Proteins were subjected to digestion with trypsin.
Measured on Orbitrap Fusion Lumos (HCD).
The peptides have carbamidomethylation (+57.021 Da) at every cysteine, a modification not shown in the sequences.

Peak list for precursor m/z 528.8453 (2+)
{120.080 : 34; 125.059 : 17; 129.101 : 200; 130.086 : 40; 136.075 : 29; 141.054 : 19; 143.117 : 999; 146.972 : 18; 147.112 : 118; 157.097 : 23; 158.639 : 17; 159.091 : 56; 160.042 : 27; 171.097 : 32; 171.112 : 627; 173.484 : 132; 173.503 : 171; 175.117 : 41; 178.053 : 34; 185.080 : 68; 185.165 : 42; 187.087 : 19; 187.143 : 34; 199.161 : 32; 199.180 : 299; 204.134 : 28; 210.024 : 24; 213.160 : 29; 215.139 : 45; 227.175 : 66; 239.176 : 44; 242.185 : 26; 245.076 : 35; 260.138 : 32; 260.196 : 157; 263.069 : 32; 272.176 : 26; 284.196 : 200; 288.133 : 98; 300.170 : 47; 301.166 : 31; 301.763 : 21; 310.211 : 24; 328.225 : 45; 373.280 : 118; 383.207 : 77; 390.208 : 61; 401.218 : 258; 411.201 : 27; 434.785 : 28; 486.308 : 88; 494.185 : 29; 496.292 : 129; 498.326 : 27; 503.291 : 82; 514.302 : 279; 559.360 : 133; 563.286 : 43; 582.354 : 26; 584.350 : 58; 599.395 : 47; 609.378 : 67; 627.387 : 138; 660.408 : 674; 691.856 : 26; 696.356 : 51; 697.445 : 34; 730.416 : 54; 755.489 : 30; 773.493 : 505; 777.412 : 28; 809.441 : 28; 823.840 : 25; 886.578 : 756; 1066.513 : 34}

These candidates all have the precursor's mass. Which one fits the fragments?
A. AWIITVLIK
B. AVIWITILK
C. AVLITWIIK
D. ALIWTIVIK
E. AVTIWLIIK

C, peptide AVLITWIIK. Tally of matched b and y ions: 3 for A, 7 for B, 10 for C, 2 for D and 5 for E.

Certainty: firm
Ion assignments: y1 = 147.112, y2 = 260.196, y3 = 373.280, y4 = 559.360, y5 = 660.408, y6 = 773.493, y7 = 886.578, b2 = 171.112, b3 = 284.196, b5 = 498.326, y1-18 = 129.101, y1-17 = 130.086, y2-18 = 242.185, y6-18 = 755.489, y7-18(2+) = 434.785, a2 = 143.117, int(VL-28) = 185.165, int(IT-28) = 187.143, int(LI-28) = 199.180, int(VL) = 213.160, int(IT) = 215.139, int(LI) = 227.175, int(TW-28) = 260.138, int(WI-28) = 272.176, int(TW) = 288.133, int(WI) = 300.170, int(LIT-18) = 310.211, int(LIT) = 328.225, int(ITW-18) = 383.207, int(ITW) = 401.218, int(LITW) = 514.302, W immonium = 159.091